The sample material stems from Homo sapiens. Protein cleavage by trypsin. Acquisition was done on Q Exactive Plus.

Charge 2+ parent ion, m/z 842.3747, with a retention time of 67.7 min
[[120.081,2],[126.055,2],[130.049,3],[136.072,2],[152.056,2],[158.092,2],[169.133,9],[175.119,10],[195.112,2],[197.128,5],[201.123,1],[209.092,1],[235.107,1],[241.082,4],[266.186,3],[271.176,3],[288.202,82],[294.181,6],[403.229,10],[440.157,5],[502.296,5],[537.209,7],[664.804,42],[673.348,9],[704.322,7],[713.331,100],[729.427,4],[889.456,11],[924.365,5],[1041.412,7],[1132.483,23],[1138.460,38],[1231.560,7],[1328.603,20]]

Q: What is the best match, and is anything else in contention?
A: [Acetyl]-SEPPVY[Phospho]C[Carbamidomethyl]NLVDLR
Assignment confidence: very strong, 99%

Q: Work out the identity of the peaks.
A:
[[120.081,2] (?),[126.055,2] (?),[130.049,3] (b1),[136.072,2] (?),[152.056,2] (?),[158.092,2] (y1-NH3),[169.133,9] (int PV-CO),[175.119,10] (y1),[195.112,2] (int PP),[197.128,5] (int PV),[201.123,1] (?),[209.092,1] (?),[235.107,1] (?),[241.082,4] (b2-H2O),[266.186,3] (?),[271.176,3] (y2-NH3),[288.202,82] (y2),[294.181,6] (int PPV),[403.229,10] (y3),[440.157,5] (int PVY[Phospho]),[502.296,5] (y4),[537.209,7] (int PPVY[Phospho]),[664.804,42] (y10²⁺),[673.348,9] (?),[704.322,7] (y11-H2O²⁺),[713.331,100] (y11²⁺),[729.427,4] (y6),[889.456,11] (y7),[924.365,5] (?),[1041.412,7] (?),[1132.483,23] (y8),[1138.460,38] (?),[1231.560,7] (y9),[1328.603,20] (y10)]

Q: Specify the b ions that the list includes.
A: b1.

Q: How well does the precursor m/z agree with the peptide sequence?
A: We calculate m/z 842.3760, so the error is -1.6 ppm.

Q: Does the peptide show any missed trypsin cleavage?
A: None.